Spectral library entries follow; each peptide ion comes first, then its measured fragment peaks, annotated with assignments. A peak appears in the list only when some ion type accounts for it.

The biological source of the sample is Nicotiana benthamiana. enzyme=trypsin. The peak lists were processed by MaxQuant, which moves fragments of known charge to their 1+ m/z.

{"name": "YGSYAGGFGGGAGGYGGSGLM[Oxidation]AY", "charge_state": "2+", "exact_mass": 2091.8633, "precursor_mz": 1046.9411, "m_z": [136.076, 182.081, 191.085, 219.080, 221.092, 253.118, 261.126, 290.113, 308.124, 318.148, 336.155, 379.161, 382.144, 389.183, 400.153, 405.180, 514.228, 524.213, 542.223, 581.235, 714.310, 753.321, 771.333, 785.324, 803.333, 842.346, 860.357, 899.366, 934.395, 956.393, 974.401, 991.419, 1027.425, 1102.458, 1141.469, 1159.481, 1226.540, 1290.545, 1304.533, 1322.544, 1361.561, 1379.560, 1436.583, 1505.610, 1562.628, 1580.638, 1693.725], "h": [65, 24, 41, 69, 12, 28, 18, 25, 35, 33, 17, 22, 13, 17, 100, 18, 21, 21, 24, 14, 15, 29, 41, 34, 26, 17, 13, 14, 13, 16, 12, 12, 27, 16, 17, 35, 15, 15, 23, 49, 19, 28, 25, 12, 67, 66, 21], "ion": ["immonium Y", "y1", "internal-M[Oxidation]A-CO", "internal-M[Oxidation]A", "b2", "y2", "internal-LM[Oxidation]", "b3-H2O", "b3", "internal-GLM[Oxidation]", "y3-CH4SO", "internal-GSYA", "y3-H2O", "internal-GLM[Oxidation]A", "y3", "internal-SGLM[Oxidation]", "a5", "b5-H2O", "b5", "b6-H2O", "y7", "y8-H2O", "y8", "b8-H2O", "b8", "b9-H2O", "b9", "b10-H2O", "y9", "b11-H2O", "b11", "y10", "b12-H2O", "b13", "b14-H2O", "b14", "y15-CH4SO", "y15", "b15-H2O", "b15", "b16-H2O", "b16", "b17", "b18-H2O", "b19-H2O", "b19", "b20"]}
ID confidence: good, 85%
Other candidates: GYSYAGGFGGGAGGYGGSGLM[Oxidation]AY: speculative, 5%

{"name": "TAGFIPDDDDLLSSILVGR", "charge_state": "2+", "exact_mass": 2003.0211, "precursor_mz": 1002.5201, "m_z": [120.081, 173.092, 175.118, 177.102, 183.150, 205.097, 211.144, 212.103, 213.088, 230.114, 232.140, 276.134, 318.181, 331.209, 349.187, 359.171, 377.182, 444.293, 462.271, 472.250, 490.266, 644.410, 731.441, 844.525, 957.607, 993.999, 1072.632, 1187.657, 1302.691, 1417.714, 1496.753, 1514.769, 1627.855], "h": [6, 3, 3, 2, 2, 1, 1, 1, 2, 7, 3, 2, 1, 2, 18, 3, 19, 2, 6, 2, 6, 1, 5, 2, 3, 2, 2, 3, 3, 3, 2, 100, 8], "ion": ["immonium F", "b2", "y1", "internal-GF-CO", "internal-IP-CO", "internal-GF", "internal-IP", "b3-H2O", "internal-PD", "b3", "y2", "internal-AGF", "internal-GFI", "y3", "a4", "b4-H2O", "b4", "y4", "a5", "b5-H2O", "b5", "y6", "y7", "y8", "y9", "prec-NH3^2", "y10", "y11", "y12", "y13", "y14-H2O", "y14", "y15"]}
ID confidence: firm, 99%